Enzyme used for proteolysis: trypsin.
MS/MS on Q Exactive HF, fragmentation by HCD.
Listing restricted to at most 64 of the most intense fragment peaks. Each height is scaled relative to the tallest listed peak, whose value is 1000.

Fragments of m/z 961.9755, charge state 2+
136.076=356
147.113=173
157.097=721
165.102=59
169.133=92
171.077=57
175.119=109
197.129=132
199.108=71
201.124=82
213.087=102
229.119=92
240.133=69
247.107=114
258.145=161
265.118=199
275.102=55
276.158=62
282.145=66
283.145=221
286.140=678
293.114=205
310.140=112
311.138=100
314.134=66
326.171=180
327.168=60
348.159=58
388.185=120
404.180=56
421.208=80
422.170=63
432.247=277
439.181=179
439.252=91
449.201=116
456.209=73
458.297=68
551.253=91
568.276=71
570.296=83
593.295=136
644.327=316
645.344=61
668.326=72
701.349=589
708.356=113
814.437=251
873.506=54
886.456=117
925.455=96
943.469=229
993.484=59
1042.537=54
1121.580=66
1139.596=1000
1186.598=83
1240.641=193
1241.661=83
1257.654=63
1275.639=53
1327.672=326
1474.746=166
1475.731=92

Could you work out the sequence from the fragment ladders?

The uncharged mass of the precursor at m/z 961.9755 (2+) is 1921.936 Da.

For the y series, read from the C-terminus and start from water plus a proton (19.018):
y1 147.113: +128.095 = K
y2 276.158: +129.045 = E
y? 432.247: +156.089 = a gap that may be R, or G + V (this step gives no order)
y? 644.327: +212.080 = a gap that may be D + P (this step gives no order)
y? 701.349: +57.022 = G
y? 814.437: +113.088 = L/I
y? 943.469: +129.032 = E
y? 1042.537: +99.068 = V
y? 1139.596: +97.059 = P
y? 1240.641: +101.045 = T
y? 1327.672: +87.031 = S
y? 1474.746: +147.074 = F
Spacing between the final y ion and MH+: 448.20 = a stretch of undetermined residues

b series, N-terminal residue first, counted from a proton (1.007):
b? 157.097: +156.090 = a gap that may be R, or G + V (this step gives no order)
b? 286.140: +129.043 = E
b? 449.201: +163.061 = Y

Reading, N- to C-terminus: <gap 156.090>EYFSTPVELG<gap 212.080><gap 156.089>EK (unresolved stretches are given as masses). Each L may be isoleucine.

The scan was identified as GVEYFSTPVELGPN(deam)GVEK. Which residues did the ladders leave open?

GV accounts for the 156.090 gap (calc. 156.090).
PN(deam) accounts for the 212.080 gap (calc. 212.080).
GV accounts for the 156.089 gap (calc. 156.090).
The whole peptide comes to 1921.931 Da, against 1921.936 measured.

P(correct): 98%
Fragment assignments: 136.076: imm Y | 147.113: y1 | 157.097: b2 | 169.133: internal PV-CO | 197.129: internal PV | 199.108: internal TP | 201.124: internal VE-CO | 213.087: internal PN(deam) | 229.119: internal VE | 258.145: a3 | 265.118: internal EY-CO | 275.102: internal EY-H2O | 276.158: y2 | 283.145: internal YF-CO | 286.140: b3 | 293.114: internal EY | 311.138: internal YF | 326.171: internal PVE | 421.208: a4 | 432.247: y4 | 439.252: internal PVEL | 449.201: b4 | 570.296: y11++ | 644.327: y6 | 701.349: y7 | 814.437: y8 | 925.455: y9-H2O | 943.469: y9 | 1042.537: y10 | 1121.580: y11-H2O | 1139.596: y11 | 1240.641: y12 | 1327.672: y13 | 1474.746: y14